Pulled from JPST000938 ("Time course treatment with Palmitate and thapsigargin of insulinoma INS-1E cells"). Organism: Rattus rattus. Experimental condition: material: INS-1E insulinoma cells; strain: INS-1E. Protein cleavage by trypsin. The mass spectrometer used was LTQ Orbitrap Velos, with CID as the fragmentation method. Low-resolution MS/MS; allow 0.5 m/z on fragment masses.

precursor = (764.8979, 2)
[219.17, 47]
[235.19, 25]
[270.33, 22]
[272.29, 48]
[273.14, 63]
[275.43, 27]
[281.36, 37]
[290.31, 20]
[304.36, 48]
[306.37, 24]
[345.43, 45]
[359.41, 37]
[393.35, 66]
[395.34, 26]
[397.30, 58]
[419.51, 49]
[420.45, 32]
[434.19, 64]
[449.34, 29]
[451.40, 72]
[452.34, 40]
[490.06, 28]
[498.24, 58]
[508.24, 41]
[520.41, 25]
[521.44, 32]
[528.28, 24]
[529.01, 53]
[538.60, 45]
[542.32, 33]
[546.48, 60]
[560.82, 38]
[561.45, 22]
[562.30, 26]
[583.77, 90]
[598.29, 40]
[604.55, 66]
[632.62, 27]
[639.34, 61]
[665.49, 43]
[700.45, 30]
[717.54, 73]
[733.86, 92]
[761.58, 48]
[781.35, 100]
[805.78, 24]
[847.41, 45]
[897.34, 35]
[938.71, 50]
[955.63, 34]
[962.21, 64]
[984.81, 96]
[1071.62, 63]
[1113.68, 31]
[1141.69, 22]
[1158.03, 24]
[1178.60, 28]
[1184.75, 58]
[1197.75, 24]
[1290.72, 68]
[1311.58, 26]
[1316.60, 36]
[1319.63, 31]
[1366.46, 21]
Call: (itraq8)-NSPEDHSLLVN (0.90)
Chemical formula: C58[13C]7H105N18[15N]O23; Share of listed intensity explained: 13%; Source protein: Mucolipin TRP cation channel 1 (Mcoln1, D3ZRF9); Location: 595-605; Observed mass: 1527.781 Da
Identified fragments:
b6 984.81
b7 1071.62
b8 1184.75
b1 419.51
b5 847.41
y3 345.43